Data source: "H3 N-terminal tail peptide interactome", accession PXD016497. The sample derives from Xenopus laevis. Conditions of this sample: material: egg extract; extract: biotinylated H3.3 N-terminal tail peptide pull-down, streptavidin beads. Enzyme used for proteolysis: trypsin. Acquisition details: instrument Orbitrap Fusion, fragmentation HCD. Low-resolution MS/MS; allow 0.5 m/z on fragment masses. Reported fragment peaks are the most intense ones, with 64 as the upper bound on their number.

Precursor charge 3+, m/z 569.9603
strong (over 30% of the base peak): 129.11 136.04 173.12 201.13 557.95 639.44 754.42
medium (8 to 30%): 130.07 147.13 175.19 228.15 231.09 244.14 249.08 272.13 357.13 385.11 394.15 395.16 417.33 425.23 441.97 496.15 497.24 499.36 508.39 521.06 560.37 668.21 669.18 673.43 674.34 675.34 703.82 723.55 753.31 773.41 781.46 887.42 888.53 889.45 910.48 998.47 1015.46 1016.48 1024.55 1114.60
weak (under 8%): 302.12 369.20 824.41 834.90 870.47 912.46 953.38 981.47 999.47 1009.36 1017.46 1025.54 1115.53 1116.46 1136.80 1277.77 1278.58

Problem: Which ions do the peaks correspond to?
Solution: y1 (175.19) | y3 (417.33) | y5 (674.34) | y6 (773.41) | y7 (887.42) | y8 (1015.46) | y8^2 (508.39) | y9 (1114.60) | y9^2 (557.95) | y10 (1277.77) | y10^2 (639.44) | y12^2 (754.42) | b2 (201.13) | b3 (302.12) | y7-17 (870.47) | y8-17 (998.47) | y8-18^2 (499.36) | a2 (173.12) | y11^2 or b12^2 (703.82) | Y immonium (136.04) | y7 iso1 (888.53) | y8-17 iso1 (999.47) | y8 iso1 (1016.48) | y9 iso1 (1115.53) | y10 iso1 (1278.58)

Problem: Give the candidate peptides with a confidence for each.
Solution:
  SLTEYVQNVEQNKR (confidence 99%)

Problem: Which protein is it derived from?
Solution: Kinesin-like protein (KHC, A5XAW2), residues 641 to 654 (not unique: other genes encoding it, 1).